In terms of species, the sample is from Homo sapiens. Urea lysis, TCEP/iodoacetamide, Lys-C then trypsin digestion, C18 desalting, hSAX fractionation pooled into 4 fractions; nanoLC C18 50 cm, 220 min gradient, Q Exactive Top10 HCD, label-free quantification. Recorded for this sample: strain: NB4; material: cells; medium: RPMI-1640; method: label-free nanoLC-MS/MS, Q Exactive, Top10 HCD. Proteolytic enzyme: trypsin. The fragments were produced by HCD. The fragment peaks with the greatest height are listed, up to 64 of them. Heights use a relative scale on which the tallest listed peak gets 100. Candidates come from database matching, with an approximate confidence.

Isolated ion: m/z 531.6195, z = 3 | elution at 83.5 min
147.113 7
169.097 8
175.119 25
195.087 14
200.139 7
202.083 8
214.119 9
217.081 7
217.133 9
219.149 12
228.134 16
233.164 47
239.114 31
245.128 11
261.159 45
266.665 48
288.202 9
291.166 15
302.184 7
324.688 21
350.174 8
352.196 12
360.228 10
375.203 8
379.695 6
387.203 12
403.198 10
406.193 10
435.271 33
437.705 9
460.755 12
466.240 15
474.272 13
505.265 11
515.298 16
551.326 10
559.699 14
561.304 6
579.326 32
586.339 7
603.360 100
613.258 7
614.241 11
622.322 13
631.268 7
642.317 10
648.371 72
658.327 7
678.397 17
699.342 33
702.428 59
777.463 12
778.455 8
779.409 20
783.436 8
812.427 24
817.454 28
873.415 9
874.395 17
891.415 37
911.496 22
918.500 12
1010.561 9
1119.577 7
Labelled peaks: [(169.10, "int(AP)"), (175.12, "y1+"), (202.08, "int(NS)"), (214.12, "int(VN)"), (217.08, "int(TD)"), (217.13, "int(PF-CO)"), (233.16, "a2+"), (245.13, "int(PF)"), (261.16, "b2+"), (266.67, "y4++"), (288.20, "y2+"), (302.18, "y5++"), (360.23, "b3+"), (435.27, "y3+"), (474.27, "b4+"), (515.30, "y4-NH3+"), (561.30, "b5+"), (586.34, "y5-NH3+"), (603.36, "y5+"), (702.43, "y6+"), (817.45, "y7+"), (873.42, "b8-H2O+"), (874.40, "b8-NH3+"), (891.42, "b8+"), (918.50, "y8+"), (1119.58, "y10+")]
Candidate sequences: {"IFVNSNTDVAPFLR": "near certain, 99%"}
Chemical formula: C73H113N19O21
Explained intensity: 51%
Protein match: Probable ATP-dependent RNA helicase DDX27 (DDX27, Q96GQ7)
Residues: 392-405
Taxon: Homo sapiens